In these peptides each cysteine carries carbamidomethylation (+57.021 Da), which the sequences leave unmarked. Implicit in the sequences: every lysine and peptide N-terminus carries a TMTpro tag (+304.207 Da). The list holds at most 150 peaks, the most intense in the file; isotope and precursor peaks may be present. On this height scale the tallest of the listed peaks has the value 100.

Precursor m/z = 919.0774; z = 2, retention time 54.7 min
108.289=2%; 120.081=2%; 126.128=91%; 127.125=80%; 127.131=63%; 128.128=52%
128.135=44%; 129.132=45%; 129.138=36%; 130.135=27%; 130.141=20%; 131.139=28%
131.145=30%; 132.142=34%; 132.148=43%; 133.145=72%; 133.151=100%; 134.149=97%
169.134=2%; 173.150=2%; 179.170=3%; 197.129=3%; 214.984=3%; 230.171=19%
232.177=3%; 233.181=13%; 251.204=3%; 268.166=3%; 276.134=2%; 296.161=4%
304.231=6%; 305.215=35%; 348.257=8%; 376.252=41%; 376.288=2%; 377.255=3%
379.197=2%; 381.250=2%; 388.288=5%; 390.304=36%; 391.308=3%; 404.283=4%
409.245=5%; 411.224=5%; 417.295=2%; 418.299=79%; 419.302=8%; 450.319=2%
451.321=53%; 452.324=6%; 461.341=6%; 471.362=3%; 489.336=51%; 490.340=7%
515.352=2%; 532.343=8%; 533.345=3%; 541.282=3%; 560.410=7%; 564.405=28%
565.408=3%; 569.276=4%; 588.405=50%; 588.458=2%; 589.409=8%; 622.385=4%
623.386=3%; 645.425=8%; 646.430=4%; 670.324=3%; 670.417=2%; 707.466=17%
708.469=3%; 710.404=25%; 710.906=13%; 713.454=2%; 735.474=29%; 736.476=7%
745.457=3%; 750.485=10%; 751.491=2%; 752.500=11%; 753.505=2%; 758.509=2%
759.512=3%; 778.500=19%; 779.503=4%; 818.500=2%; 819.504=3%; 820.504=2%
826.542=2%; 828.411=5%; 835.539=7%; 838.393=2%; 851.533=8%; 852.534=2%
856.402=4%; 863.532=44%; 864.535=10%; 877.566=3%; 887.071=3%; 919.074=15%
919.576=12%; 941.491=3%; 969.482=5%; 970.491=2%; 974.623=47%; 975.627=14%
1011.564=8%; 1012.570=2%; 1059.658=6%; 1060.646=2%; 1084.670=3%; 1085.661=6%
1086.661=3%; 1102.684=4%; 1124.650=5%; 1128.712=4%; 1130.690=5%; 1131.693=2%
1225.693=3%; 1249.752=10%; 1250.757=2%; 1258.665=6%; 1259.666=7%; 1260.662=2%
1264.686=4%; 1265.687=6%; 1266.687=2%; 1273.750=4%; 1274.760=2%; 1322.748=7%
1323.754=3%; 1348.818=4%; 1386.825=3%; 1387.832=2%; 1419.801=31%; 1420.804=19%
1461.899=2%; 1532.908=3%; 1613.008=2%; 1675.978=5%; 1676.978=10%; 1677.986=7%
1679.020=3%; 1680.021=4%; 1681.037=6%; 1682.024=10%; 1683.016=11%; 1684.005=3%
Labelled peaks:
133.151 reporter
134.149 reporter
126.128 reporter
127.125 reporter
133.145 reporter
127.131 reporter
451.321 y1
128.128 reporter
489.336 b2
588.405 b3
974.623 y6
129.132 reporter
128.135 reporter
863.532 b5
132.148 reporter
376.252 b1
129.138 reporter
305.215 cleaved tag
132.142 reporter
131.145 reporter
735.474 b4
564.405 y2
131.139 reporter
130.135 reporter
130.141 reporter
778.500 y4
707.466 y3
919.074 precursor^2+
975.627 y6 M+1
919.576 precursor^2+ M+1
864.535 b5 M+1
1249.752 y8
589.409 b3 M+1
348.257 a1
490.340 b2 M+1
835.539 a5
736.476 b4 M+1
560.410 a3
1059.658 b7
461.341 a2
452.324 y1 M+1
1085.661 y7-NH3
1130.690 b8
411.224 int. PVAE[+14.0157]
1102.684 y7
1273.750 b9
1348.818 y9
779.503 y4 M+1
565.408 y2 M+1
1084.670 y7-H2O
268.166 int. PVA
1386.825 b10
708.469 y3 M+1
1086.661 y7-NH3 M+1
197.129 int. PV
877.566 y5
377.255 b1 M+1
1250.757 y8 M+1
169.134 int. PV-CO
1274.760 b9 M+1
276.134 int. FQ
1131.693 b8 M+1
1461.899 y10
1387.832 b10 M+1
120.081 immonium F
Candidate: ALVFQPVAE[+14.0157]LK
Conf.: 90%
Molecular formula: C75[13C]14H147N15[15N]4O21
Calculated mass: 1836.1370 Da
Error: +1.8 ppm
Intensity explained: 73%
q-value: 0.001
Species: Homo sapiens
Residues whose order the peaks leave open: none

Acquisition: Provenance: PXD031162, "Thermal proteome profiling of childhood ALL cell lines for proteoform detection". Source organism: Homo sapiens. Sample details: material: cells; health: childhood B cell precursor acute lymphoblastic leukemia; extract: soluble protein after heat treatment; fraction: 56. Proteins were subjected to digestion with trypsin. MS2 spectra: HCD, acquired on Q Exactive HF.